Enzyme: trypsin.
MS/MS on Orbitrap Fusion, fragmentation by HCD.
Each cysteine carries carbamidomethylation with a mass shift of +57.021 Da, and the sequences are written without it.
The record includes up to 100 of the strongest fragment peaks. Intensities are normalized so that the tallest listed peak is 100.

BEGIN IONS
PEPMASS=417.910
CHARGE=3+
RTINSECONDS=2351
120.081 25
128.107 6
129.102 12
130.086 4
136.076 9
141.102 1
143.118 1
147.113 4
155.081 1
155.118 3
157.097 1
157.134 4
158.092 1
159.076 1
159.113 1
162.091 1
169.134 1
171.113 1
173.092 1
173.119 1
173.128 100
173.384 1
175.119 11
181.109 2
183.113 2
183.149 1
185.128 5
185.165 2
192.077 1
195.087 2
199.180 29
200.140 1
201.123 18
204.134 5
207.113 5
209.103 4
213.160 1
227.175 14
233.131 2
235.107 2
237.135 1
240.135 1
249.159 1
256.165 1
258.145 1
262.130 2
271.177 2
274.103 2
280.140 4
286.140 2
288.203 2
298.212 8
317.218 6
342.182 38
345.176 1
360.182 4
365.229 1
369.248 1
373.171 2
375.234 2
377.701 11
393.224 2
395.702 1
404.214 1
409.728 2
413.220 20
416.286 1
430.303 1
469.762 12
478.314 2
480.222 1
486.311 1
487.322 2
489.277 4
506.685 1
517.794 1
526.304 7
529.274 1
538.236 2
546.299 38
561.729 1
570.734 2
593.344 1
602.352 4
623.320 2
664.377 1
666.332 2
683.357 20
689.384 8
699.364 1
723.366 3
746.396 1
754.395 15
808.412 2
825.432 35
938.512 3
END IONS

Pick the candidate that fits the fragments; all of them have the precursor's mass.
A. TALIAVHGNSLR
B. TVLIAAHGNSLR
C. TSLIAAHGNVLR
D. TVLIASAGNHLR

Select B (TVLIAAHGNSLR).

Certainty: 99%
Peaks accounted for:
y1 175.119
y2 288.203
y3 375.234
y4 489.277
y5 546.299
y6 683.357
y6++ 342.182
y7 754.395
y7++ 377.701
y8 825.432
y8++ 413.220
y9 938.512
y9++ 469.762
y10++ 526.304
b2 201.123
y1-NH3 158.092
y2-NH3 271.177
y5-NH3 529.274
y6-NH3 666.332
y8-NH3 808.412
y8-H2O++ 404.214
y10-NH3++ 517.794
b2-H2O 183.113
a2 173.128
int(IA-CO) 157.134
int(AH-CO) 181.109
int(IA) 185.128
int(VL-CO) 185.165
int(HG) 195.087
int(LI-CO) 199.180
int(AH) 209.103
int(VL) 213.160
int(LI) 227.175
int(IAA) 256.165
int(AAH) 280.140
int(LIA) 298.212
int(LIAA) 369.248
int(IAAH) 393.224